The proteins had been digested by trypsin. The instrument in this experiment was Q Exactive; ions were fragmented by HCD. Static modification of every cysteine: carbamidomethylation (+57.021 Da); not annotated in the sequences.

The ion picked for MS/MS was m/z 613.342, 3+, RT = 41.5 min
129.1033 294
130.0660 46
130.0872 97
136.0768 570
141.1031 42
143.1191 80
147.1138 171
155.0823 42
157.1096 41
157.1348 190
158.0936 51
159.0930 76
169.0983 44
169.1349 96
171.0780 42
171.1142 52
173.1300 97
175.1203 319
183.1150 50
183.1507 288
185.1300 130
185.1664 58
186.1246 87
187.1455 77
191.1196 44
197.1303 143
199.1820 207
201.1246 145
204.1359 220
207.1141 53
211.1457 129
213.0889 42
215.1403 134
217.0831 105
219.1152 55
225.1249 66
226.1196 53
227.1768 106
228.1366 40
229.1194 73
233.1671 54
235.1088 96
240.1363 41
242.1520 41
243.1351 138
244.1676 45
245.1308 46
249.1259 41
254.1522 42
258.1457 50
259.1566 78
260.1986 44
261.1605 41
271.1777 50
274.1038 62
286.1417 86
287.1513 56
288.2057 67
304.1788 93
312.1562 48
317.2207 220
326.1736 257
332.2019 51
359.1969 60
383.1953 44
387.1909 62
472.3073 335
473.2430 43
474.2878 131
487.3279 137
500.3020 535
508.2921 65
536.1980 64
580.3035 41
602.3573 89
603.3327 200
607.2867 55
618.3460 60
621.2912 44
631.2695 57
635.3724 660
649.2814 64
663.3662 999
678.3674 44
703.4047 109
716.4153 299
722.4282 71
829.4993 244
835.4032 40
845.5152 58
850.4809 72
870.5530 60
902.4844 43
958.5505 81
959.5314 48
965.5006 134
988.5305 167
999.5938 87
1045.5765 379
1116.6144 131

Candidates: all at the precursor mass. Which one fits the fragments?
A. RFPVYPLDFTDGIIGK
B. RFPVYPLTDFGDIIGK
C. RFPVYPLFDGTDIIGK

Option A, RFPVYPLDFTDGIIGK. Looking at matched b and y ions, we get 13 for A, 8 for B and 8 for C.

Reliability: 0.99
Ions assigned:
147.1138 → y1
204.1359 → y2
317.2207 → y3
487.3279 → y5
244.1676 → y5^2
602.3573 → y6
703.4047 → y7
850.4809 → y8
965.5006 → y9
304.1788 → b2
500.3020 → b4
663.3662 → b5
988.5305 → b8
129.1033 → y1-18
130.0872 → y1-17
186.1246 → y2-18
287.1513 → b2-17
472.3073 → a4
635.3724 → a5
274.1038 → internal TDG
286.1417 → internal DGI
326.1736 → internal PLD
387.1909 → internal TDGI
473.2430 → internal PLDF
136.0768 → Imm-Y